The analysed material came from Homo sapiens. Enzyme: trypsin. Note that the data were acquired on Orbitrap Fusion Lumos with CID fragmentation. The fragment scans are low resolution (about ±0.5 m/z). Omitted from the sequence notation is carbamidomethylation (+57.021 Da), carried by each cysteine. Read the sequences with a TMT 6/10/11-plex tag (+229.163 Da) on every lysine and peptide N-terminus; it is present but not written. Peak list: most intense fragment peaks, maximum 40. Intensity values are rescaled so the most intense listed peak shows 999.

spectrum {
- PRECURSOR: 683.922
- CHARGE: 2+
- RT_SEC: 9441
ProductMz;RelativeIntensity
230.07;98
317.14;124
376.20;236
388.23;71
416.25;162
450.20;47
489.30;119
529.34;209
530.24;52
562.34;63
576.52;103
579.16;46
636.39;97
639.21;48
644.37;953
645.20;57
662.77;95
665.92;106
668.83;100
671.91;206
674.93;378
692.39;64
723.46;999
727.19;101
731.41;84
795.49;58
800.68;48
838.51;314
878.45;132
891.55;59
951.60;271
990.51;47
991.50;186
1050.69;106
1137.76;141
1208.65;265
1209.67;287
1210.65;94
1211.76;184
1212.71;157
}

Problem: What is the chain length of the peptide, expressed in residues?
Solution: Residue count: 8.

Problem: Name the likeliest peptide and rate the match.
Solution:
#1 SVLDSFLK, probability 99%

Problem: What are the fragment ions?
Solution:
y4 723.46
b4 644.37
p-H2O 2+ 674.93
y5 838.51
y6 951.60
y1 376.20
b3 529.34
b7 991.50
b2 416.25
b6 878.45
b1 317.14
y2 489.30
y7 1050.69
y3 636.39
b5 731.41
a2 388.23
b4 iso1 645.20
b3 iso1 530.24